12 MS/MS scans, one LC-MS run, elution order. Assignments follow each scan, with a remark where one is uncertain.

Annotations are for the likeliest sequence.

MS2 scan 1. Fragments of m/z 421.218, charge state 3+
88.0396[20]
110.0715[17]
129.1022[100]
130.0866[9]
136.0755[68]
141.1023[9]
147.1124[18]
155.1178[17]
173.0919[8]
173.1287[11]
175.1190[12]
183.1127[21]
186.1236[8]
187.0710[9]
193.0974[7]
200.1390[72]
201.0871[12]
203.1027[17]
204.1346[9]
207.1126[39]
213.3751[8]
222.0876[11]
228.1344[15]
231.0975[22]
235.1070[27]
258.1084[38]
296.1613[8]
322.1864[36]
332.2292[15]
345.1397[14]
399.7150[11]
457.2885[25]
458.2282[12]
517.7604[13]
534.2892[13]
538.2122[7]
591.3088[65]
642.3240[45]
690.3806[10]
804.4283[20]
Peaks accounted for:
y1 +K 147.1124
y2 +G 204.1346
y3 +K 332.2292
y5 +SD 534.2892
y6 +G 591.3088
y6^2 296.1613
y7 +V 690.3806
y8 +N 804.4283
y10^2 +TE 517.7604
b2 +NL 228.1344
b4 +TE 458.2282
y1-18 129.1022
y1-17 130.0866
y2-18 186.1236
a2 200.1390
TEN internal 345.1397
imm. D 88.0396
Top candidate: NLTENVGSDKGK
Assignment confidence: 99%
Alternatives: nothing close
Modified residues: none; Backbone bonds with an ion: 8 of 11; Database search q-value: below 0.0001

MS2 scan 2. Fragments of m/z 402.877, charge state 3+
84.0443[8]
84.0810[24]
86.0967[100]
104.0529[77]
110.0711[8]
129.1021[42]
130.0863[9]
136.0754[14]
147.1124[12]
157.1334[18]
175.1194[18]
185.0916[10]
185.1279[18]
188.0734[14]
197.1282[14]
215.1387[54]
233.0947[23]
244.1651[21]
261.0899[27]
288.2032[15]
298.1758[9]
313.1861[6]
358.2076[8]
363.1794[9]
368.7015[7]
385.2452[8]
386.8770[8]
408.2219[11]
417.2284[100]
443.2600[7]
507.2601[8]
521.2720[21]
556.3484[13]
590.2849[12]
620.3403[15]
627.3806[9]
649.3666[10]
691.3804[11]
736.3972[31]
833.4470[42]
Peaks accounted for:
y1 +K 147.1124
y2 +P 244.1651
y3 +N 358.2076
y4 +Y 521.2720
y5 +K 649.3666
y6 +S 736.3972
y6^2 368.7015
y7 +P 833.4470
y7^2 417.2284
b2 +ME 261.0899
y1-18 129.1021
y1-17 130.0863
y7-18^2 408.2219
a2 233.0947
PS internal 185.0916
IPS internal 298.1758
PSK internal 313.1861
imm. E-18 84.0443
imm. K-17 84.0810
imm. L/I 86.0967
imm. M 104.0529
imm. Y 136.0754
Top candidate: MEIPSKYNPK
Assignment confidence: 99%
Alternatives: nothing close
Modified residues: none; Backbone bonds with an ion: 8 of 9; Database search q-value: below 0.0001

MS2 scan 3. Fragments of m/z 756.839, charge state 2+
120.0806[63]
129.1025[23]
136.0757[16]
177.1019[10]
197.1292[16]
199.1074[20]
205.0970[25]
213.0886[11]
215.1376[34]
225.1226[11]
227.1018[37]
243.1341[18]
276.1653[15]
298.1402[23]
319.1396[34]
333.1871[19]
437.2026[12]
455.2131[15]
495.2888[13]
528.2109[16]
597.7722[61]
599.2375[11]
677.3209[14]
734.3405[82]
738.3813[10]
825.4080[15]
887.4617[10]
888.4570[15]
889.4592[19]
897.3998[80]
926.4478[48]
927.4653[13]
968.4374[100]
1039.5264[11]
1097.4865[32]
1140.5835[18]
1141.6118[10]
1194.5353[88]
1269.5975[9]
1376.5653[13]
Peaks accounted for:
y2 +TR 276.1653
y3 +G 333.1871
y6 +NTE 677.3209
y7 +G 734.3405
y8 +Y 897.3998
y9 +A 968.4374
y10 +E 1097.4865
y11 +P 1194.5353
y11^2 597.7722
b2 +FG 205.0970
b3 +N 319.1396
b5-17 528.2109
b6-17 599.2375
a2 177.1019
PE-28 internal 199.1074
PE internal 227.1018
PEA internal 298.1402
imm. F 120.0806
imm. Y 136.0757
Top candidate: FGNPEAYGNTEGTR
Assignment confidence: 99%
Alternatives: nothing close
Modified residues: none; Backbone bonds with an ion: 9 of 13; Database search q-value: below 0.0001

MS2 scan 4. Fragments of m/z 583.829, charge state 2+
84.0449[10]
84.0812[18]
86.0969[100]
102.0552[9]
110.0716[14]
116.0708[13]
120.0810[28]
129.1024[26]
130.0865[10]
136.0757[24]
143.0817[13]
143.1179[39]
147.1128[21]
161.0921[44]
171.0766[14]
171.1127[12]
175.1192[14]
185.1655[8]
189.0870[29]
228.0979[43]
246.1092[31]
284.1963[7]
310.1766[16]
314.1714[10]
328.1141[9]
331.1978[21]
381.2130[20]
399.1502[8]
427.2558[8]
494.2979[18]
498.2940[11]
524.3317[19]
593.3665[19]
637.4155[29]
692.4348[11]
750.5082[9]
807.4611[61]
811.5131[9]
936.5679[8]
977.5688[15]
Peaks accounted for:
y1 +R 175.1192
y4 +HVL 524.3317
y5 +L 637.4155
y8 +DAI 936.5679
b3-18 328.1141
b4-18 399.1502
a1 102.0552
imm. E-18 84.0449
imm. L/I 86.0969
imm. H 110.0716
Top candidate: ETDAILHVLR
Assignment confidence: 95%
Alternatives: nothing close
Modified residues: none; Backbone bonds with an ion: 4 of 9; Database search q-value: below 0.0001
Apparently also in the isolation window: TSGIDVVLAYK (2+), giving y1 147.1128, b2 189.0870, b3 246.1092, y2 310.1766, y3 381.2130, y4 494.2979, y5 593.3665, y6 692.4348, y7 807.4611, y9 977.5688

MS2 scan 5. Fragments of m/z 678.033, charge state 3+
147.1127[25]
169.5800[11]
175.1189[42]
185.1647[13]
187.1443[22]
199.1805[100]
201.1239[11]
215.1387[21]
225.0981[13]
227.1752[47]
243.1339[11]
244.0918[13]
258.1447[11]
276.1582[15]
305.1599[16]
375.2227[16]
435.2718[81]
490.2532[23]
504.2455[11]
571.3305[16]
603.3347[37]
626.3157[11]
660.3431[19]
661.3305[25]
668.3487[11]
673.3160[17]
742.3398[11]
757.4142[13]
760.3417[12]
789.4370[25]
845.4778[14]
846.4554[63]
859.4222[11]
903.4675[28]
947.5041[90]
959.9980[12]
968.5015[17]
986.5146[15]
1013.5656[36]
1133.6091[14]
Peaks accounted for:
y1 +K 147.1127
y2 +E 276.1582
y3 +V 375.2227
y4 +D 490.2532
y5 +L 603.3347
y7 +SV 789.4370
y8 +G 846.4554
y9 +T 947.5041
y11 +SV 1133.6091
y17^2 903.4675
y18^2 +L 959.9980
b2 +IL 227.1752
b9 986.5146
y2-18 258.1447
y16-17^2 859.4222
b9-18 968.5015
a2 199.1805
VT internal 201.1239
Top candidate: ILADKTQESVTGSVLDVEK
Assignment confidence: 99%
Alternatives: nothing close
Modified residues: none; Backbone bonds with an ion: 12 of 18; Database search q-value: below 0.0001

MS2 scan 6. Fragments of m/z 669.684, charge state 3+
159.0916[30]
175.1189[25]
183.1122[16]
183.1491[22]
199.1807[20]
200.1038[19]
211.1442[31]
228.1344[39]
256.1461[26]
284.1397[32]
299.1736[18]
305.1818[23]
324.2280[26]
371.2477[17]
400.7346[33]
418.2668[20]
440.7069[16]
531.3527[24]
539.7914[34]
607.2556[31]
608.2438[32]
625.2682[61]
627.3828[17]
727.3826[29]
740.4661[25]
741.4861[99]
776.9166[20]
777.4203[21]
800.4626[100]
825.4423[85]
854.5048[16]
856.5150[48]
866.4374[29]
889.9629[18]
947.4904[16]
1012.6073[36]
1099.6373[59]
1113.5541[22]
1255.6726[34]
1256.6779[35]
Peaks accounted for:
y3 +SAK 305.1818
y4 +I 418.2668
y5 +L 531.3527
y7 +PI 741.4861
y7^2 371.2477
y8 +D 856.5150
y10 +GV 1012.6073
y11 +S 1099.6373
b6 625.2682
b6-18 607.2556
b6-17 608.2438
PIL internal 324.2280
imm. W 159.0916
Top candidate: QSHGSQPWSGVDPILISAK
Assignment confidence: 90%
Alternatives: nothing close
Modified residues: none; Backbone bonds with an ion: 8 of 18; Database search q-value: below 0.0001

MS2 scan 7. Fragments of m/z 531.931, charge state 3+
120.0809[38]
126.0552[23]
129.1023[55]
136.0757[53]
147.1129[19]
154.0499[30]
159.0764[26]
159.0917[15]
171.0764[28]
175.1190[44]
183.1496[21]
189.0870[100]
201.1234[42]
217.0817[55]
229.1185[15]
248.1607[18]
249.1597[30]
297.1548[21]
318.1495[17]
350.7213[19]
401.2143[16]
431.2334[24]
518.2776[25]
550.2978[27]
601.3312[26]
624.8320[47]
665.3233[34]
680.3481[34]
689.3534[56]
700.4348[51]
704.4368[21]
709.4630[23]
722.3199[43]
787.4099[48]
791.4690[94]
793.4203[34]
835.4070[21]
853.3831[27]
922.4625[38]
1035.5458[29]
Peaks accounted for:
y1 +R 175.1190
y4 +FLD 550.2978
y5 +D 665.3233
y6 +K 793.4203
y7 +E 922.4625
y8 +L 1035.5458
y8^2 518.2776
y11^2 +GGV 624.8320
y12^2 +E 689.3534
b2 +SE 217.0817
y12-18^2 680.3481
a2 189.0870
LD-28 internal 201.1234
LD internal 229.1185
imm. F 120.0809
Top candidate: SEEGGVLEKDFLDR
Assignment confidence: 99%
Alternatives: nothing close
Modified residues: none; Backbone bonds with an ion: 8 of 13; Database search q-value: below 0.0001

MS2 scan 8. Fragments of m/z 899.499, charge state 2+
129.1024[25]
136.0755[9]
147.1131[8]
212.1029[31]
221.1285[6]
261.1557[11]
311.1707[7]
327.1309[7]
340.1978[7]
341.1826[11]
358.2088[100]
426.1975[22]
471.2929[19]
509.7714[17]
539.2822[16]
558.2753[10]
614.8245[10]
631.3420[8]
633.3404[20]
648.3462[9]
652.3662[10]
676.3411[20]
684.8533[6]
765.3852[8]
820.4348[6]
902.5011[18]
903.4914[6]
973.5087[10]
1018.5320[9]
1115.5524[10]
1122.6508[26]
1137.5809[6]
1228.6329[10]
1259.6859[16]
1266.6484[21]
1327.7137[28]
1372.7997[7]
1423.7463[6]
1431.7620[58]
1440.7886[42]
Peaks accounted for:
y1 +K 147.1131
y2 +N 261.1557
y3 +P 358.2088
y4 +I 471.2929
y10 1122.6508
y12 +IH 1372.7997
b2 +NP 212.1029
b3 +D 327.1309
b4 +V 426.1975
b5 +I 539.2822
b6 +H 676.3411
b10 1115.5524
b10^2 558.2753
b11 +L 1228.6329
b11^2 614.8245
b12 +V 1327.7137
b13 +I 1440.7886
y1-18 129.1024
y3-18 340.1978
y3-17 341.1826
b13-17 1423.7463
a6 648.3462
PDQVLV internal 652.3662
Top candidate: NPDVIHPDQVLVIPNK
Assignment confidence: 99%
Alternatives: nothing close
Modified residues: none; Backbone bonds with an ion: 11 of 15; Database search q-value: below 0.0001

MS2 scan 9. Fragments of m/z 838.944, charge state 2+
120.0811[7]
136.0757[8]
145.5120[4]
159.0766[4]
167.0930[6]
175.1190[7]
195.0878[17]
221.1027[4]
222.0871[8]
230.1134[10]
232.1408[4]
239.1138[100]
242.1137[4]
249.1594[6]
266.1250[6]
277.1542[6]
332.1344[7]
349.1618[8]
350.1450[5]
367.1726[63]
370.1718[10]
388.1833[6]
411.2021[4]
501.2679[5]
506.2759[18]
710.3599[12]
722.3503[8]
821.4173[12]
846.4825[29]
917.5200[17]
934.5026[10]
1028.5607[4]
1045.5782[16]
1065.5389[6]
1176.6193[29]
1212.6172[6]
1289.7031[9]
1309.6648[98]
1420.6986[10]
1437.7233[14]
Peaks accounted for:
y1 +R 175.1190
y2 +G 232.1408
y7 846.4825
y8 +A 917.5200
y9 +Q 1045.5782
y10 +M 1176.6193
y11 +I 1289.7031
b2 +SA 159.0766
b4 +TQ 388.1833
b5 +I 501.2679
y9-17 1028.5607
b3-18 242.1137
b4-18 370.1718
imm. Y 136.0757
Top candidate: SATQIMQAPIQYLGR
Assignment confidence: 99%
Alternatives: nothing close
Modified residues: none; Backbone bonds with an ion: 8 of 14; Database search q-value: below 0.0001
Apparently also in the isolation window: THQPFMLVTDMSLR (2+), giving b2 239.1138, b3 367.1726, y4 506.2759, y6 722.3503, y7 821.4173, y8 934.5026, y9 1065.5389, y10 1212.6172, y11 1309.6648, y12 1437.7233

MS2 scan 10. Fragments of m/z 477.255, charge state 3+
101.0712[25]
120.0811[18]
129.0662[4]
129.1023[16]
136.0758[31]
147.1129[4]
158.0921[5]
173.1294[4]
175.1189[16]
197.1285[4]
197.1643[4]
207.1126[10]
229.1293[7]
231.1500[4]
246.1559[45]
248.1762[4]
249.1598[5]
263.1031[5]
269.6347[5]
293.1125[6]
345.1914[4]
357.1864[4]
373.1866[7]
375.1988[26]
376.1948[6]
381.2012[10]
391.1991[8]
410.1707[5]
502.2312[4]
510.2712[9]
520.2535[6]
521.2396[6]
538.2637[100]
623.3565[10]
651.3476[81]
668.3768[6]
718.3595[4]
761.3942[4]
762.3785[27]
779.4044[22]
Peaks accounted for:
y1 +R 175.1189
y2 +A 246.1559
y3 +E 375.1988
b3 +KFD 391.1991
b4 +F 538.2637
b4^2 269.6347
b5 +I 651.3476
b6 +Q 779.4044
y1-17 158.0921
y2-17 229.1293
y3-18 357.1864
b3-18 373.1866
b4-18 520.2535
b4-17 521.2396
b6-18 761.3942
b6-17 762.3785
b6-18^2 381.2012
a2 248.1762
a4 510.2712
a5 623.3565
FD internal 263.1031
YE internal 293.1125
FDF internal 410.1707
imm. Q 101.0712
imm. F 120.0811
imm. Y 136.0758
Top candidate: KFDFIQLYEAR
Assignment confidence: 99%
Alternatives: nothing close
Modified residues: none; Backbone bonds with an ion: 7 of 10; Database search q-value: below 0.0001

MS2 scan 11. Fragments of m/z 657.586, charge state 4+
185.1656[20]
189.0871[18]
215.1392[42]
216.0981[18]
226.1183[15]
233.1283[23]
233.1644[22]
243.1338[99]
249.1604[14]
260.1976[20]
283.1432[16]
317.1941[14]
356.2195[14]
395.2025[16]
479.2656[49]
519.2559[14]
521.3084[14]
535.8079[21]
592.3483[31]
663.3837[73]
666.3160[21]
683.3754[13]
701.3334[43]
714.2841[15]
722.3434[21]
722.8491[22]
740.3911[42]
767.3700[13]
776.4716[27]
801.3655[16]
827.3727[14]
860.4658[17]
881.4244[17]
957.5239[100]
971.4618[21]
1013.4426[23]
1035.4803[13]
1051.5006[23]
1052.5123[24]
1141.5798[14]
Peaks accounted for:
y2 +LK 260.1976
y4 +NF 521.3084
y5 +A 592.3483
y6 +A 663.3837
y7 +I 776.4716
b14-18^2 666.3160
Top candidate: GIENTSGPLGQGHTM(ox)GVGAAIAANFLK
Assignment confidence: 60%
Alternatives: nothing close

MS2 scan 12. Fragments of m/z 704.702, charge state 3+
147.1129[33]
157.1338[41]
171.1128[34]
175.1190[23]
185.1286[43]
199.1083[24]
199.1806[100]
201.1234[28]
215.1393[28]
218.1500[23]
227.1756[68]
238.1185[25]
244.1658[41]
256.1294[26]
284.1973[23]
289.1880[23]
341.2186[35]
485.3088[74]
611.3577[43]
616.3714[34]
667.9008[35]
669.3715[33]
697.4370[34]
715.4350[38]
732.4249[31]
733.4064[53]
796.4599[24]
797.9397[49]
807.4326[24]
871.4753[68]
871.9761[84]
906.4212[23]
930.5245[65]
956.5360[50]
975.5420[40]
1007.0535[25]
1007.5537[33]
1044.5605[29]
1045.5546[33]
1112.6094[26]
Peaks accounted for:
y1 +K 147.1129
y2 +A 218.1500
y3 +A 289.1880
y6 +DVI 616.3714
y7 +V 715.4350
y9 +SQ 930.5245
b2 +AL 185.1286
b8 906.4212
y2-17 201.1234
a2 157.1338
VIA internal 284.1973
Top candidate: ALLSDYQDYLSQVDVIAAK
Assignment confidence: 90%
Alternatives: nothing close
Modified residues: none; Backbone bonds with an ion: 8 of 18; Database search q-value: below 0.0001

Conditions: Source organism: Maribacter sp. MAR_2009_72. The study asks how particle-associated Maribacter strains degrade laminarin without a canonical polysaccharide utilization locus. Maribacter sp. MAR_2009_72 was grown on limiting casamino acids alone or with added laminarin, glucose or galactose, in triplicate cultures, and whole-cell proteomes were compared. The sample: strain: MAR_2009_72 (DSM 29384); material: cells; medium: HaHa_100V with 0.3 g/L casamino acids; treatment: galactose; dose: 2 g/L; time: harvest at OD600 0.25. The digesting enzyme was trypsin. Spectra were recorded on Q Exactive HF using HCD fragmentation.